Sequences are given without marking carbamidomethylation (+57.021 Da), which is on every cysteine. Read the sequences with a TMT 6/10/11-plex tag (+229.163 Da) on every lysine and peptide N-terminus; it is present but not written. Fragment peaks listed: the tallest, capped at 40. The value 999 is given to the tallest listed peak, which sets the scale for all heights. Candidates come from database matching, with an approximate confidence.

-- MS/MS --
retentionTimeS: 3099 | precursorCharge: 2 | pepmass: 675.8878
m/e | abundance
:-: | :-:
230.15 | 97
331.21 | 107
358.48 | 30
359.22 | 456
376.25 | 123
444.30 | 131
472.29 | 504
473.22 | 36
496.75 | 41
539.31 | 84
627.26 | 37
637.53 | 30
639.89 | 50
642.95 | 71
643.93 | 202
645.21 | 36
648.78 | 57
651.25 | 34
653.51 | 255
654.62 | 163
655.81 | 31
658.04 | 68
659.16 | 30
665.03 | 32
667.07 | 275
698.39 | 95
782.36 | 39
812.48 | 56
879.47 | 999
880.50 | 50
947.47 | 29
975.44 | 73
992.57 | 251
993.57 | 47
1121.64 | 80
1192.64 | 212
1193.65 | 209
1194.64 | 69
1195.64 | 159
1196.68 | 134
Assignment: ELPENYK
Estimated confidence: 99%
Competing matches: nothing close
Modified residues: only the fixed ones
Theoretical neutral mass: 1349.7597 Da
Explained intensity: 65%
Cleavages seen: 6 of 6
Source protein: Nucleoside diphosphate-linked moiety X motif 6 (NUDT6, P53370)
Location: 304-310
Organism: Homo sapiens
Precursor neutral mass: 1349.761 Da
Order taken from the database: none
Annotated peaks:
| m/z | ion |
|---|---|
| 376.25 | y1 |
| 539.31 | y2 |
| 653.51 | y3 |
| 782.36 | y4 |
| 879.47 | y5 |
| 992.57 | y6 |
| 496.75 | y6^2+ |
| 359.22 | b1 |
| 472.29 | b2 |
| 698.39 | b4 |
| 812.48 | b5 |
| 331.21 | a1 |
| 444.30 | a2 |
| 947.47 | a6 |
| 667.07 | parent-18^2+ |
| 473.22 | b2 isotope |
| 880.50 | y5 isotope |
| 993.57 | y6 isotope |

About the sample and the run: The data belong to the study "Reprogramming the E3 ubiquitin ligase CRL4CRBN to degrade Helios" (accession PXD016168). The sample analysed here came from Homo sapiens. Sample conditions: run type: fraction series; strain: Jurkat; material: cells; health: T-cell acute lymphoblastic leukemia cell line; time: 4 hours; tmt channels: vehicle (DMSO) x3, ALV1 1 µM, ALV2 1 µM; fraction: 7. Proteolysis: trypsin. MS2 spectra: CID, acquired on Orbitrap Fusion Lumos. Fragment tolerance: 0.5 m/z.